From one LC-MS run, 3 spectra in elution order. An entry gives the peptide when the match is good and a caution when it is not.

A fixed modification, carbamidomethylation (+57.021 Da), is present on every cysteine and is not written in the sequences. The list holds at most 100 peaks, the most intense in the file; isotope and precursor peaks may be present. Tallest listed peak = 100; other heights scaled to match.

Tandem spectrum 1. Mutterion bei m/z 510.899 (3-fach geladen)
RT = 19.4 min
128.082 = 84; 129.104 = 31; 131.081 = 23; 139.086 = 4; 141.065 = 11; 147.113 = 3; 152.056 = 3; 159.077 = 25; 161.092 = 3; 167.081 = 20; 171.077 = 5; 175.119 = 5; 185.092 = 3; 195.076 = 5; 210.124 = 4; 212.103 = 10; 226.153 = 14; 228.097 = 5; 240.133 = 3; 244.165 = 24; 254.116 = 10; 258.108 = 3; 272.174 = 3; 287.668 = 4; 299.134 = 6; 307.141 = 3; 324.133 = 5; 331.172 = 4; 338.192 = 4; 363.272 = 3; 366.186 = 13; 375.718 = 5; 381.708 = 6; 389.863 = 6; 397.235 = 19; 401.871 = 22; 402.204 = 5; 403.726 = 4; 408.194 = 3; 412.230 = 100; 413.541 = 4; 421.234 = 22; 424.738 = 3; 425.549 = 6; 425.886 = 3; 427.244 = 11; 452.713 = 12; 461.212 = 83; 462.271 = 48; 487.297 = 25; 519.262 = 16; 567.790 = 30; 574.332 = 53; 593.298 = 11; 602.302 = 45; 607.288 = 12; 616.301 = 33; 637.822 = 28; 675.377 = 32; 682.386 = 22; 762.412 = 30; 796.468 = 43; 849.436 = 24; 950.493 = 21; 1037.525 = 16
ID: ASAS[Phospho]PSTSSTSSRPK
Assignment confidence: 0.99
Mods: phosphorylation on S4
Matched intensity: 40%
Source protein: Phosphatase and actin regulator 2 (PHACTR2, O75167)
Interpreted peaks: 131.081 a2, 141.065 b2-18, 147.113 y1, 159.077 b2, 212.103 b3-18, 226.153 y2-18, 244.165 y2, 287.668 y5^2, 299.134 b4-98, 331.172 int. SSR, 338.192 y6^2, 381.708 y7^2, 487.297 y4, 519.262 y10^2, 567.790 y11^2, 574.332 y5, 602.302 y12-98^2, 637.822 y13-98^2, 675.377 y6, 762.412 y7, 849.436 y8, 950.493 y9, 1037.525 y10

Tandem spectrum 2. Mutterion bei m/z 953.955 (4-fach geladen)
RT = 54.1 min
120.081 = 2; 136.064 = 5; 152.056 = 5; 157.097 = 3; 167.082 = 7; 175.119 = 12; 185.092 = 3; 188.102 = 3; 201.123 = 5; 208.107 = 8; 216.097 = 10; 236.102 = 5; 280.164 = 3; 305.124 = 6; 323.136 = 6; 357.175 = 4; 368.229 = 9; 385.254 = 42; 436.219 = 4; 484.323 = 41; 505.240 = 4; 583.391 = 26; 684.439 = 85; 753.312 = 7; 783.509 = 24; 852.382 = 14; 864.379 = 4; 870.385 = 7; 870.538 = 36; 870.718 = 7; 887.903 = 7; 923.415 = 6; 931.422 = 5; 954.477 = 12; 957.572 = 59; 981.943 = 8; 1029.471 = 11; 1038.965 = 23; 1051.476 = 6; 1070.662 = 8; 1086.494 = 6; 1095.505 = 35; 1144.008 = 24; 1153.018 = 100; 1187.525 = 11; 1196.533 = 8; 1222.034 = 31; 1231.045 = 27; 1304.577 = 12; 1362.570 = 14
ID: NTAAEEHVAQGDATLEHSTNLDSS[Phospho]PSLSSVTVVPLR
Assignment confidence: 0.90
Competing matches: NTAAEEHVAQGDATLEHSTNLDS[Phospho]SPSLSSVTVVPLR (0.05)
Positional isomers that this scan does not fully resolve.
Mods: phosphorylation on S24
Matched intensity: 82%
Source protein: Biorientation of chromosomes in cell division protein 1-like 1 (BOD1L1, Q8NFC6)
Interpreted peaks, taking the likeliest candidate: 157.097 int. PS-28, 167.082 int. PS-18, 175.119 y1, 185.092 int. PS, 188.102 a2, 201.123 int. SL, 216.097 b2, 368.229 y3-17, 385.254 y3, 484.323 y4, 583.391 y5, 684.439 y6, 753.312 b7, 783.509 y7, 852.382 b8, 870.538 y8, 887.903 b17^2, 923.415 b9, 931.422 b18^2, 957.572 y9, 981.943 b19^2, 1038.965 b20^2, 1051.476 b10, 1070.662 y10, 1086.494 b21-18^2, 1095.505 b21^2, 1144.008 b22-18^2, 1153.018 b22^2, 1187.525 b23-18^2, 1196.533 b23^2, 1231.045 b24-98^2

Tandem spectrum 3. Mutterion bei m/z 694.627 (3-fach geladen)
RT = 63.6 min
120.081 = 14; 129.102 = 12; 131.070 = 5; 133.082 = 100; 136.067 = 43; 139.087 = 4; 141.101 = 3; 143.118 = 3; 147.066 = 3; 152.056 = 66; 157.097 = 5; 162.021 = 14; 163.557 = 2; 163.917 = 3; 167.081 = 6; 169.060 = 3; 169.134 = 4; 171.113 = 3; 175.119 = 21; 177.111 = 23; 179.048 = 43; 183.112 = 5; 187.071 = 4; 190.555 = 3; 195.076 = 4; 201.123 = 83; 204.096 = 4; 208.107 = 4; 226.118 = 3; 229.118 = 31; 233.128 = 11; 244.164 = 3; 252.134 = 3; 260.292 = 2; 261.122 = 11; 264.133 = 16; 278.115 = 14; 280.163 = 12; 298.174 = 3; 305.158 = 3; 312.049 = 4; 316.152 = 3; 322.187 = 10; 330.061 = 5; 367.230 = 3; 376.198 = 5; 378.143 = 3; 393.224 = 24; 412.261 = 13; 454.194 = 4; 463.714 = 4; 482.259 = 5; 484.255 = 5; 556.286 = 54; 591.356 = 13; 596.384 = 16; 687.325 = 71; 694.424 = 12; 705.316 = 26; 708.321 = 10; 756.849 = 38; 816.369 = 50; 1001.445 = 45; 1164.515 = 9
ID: DLSSS[Phospho]PPGPYGQEMYAFR
Assignment confidence: 0.70
Competing matches: DLSS[Phospho]SPPGPYGQEMYAFR (0.20)
Positional isomers that this scan does not fully resolve.
Source protein: 5'-AMP-activated protein kinase subunit beta-2 (PRKAB2, O43741)
Interpreted peaks, taking the likeliest candidate: 120.081 immonium F, 175.119 y1, 201.123 a2, 229.118 b2, 233.128 int. PY-28, 252.134 int. PPG, 261.122 int. PY, 305.158 y2-17, 316.152 b3, 322.187 y2, 376.198 y3-17, 393.224 y3, 463.714 y7-18^2, 556.286 y4, 687.325 y5, 708.321 y12^2, 756.849 y13^2, 816.369 y6, 1001.445 y8, 1164.515 y9

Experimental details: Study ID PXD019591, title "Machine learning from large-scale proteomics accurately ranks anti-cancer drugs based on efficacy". The sample is from Homo sapiens. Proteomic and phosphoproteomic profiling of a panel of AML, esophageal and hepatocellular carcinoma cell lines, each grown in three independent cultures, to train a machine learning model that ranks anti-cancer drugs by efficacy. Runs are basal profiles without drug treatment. Proteolytic enzyme: trypsin. Instrument | Q Exactive Plus.